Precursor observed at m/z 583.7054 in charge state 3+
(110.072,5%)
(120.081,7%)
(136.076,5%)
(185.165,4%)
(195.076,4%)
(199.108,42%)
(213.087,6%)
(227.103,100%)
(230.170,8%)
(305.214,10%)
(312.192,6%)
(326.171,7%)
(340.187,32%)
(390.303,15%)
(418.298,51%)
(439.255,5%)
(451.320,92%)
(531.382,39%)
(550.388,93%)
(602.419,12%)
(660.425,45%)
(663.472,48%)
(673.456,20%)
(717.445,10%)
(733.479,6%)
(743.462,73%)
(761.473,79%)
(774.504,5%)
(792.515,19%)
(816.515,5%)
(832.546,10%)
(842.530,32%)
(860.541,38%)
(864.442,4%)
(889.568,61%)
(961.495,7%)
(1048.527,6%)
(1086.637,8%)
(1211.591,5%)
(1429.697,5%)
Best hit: (+304.21)-IIETVPEIVK(+304.21)
Match probability: 0.99
Mods: a TMTpro tag on the N-terminus and a TMTpro tag on K10
Theoretical neutral mass: 1748.0945 Da
Precursor mass error: -0.1 ppm
Explained intensity: 88%
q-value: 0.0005
Measured neutral mass: 1748.094 Da
Order taken from the database: none
Assignments: {"int PE": 227.10, "y(2)": 550.39, "y(1)": 451.32, "b(4)": 761.47, "b(4)-H2O": 743.46, "y(5)": 889.57, "b(1)": 418.30, "y(3)": 663.47, "b(3)": 660.43, "int PE-CO": 199.11, "b(2)": 531.38, "b(5)": 860.54, "int PEI": 340.19, "b(5)-H2O": 842.53, "y(4)": 792.52, "a(1)": 390.30, "a(5)": 832.55, "cleaved tag": 305.21, "b(7)": 1086.64, "int VPE": 326.17, "a(4)": 733.48, "int VPEI": 439.26, "y(4)-H2O": 774.50}

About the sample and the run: The sample derives from Python bivittatus. Recorded for this sample: material: heart ventricle tissue; mixed: pooled feeding timepoints (TMT multiplex). Proteolytic enzyme: trypsin. For these measurements the instrument was Q Exactive HF-X. The peak lists were processed by MaxQuant, which moves fragments of known charge to their 1+ m/z.